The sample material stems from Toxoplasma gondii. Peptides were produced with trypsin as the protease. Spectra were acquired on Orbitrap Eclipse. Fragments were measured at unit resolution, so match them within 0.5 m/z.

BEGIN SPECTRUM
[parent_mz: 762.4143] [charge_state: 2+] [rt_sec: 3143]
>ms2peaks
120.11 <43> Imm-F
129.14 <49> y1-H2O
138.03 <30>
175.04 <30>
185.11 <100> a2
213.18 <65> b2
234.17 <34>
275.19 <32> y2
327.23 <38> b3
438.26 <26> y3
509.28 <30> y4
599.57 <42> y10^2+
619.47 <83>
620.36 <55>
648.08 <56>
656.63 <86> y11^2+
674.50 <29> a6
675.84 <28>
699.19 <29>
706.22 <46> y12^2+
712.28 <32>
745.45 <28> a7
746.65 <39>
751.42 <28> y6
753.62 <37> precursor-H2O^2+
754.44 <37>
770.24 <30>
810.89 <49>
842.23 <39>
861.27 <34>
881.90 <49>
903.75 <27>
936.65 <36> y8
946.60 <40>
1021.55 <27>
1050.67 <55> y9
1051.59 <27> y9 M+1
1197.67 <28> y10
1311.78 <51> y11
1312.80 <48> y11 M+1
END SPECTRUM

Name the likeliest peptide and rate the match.
LVNFNNAIEAYKK - 0.99

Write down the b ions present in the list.
b2 and b3.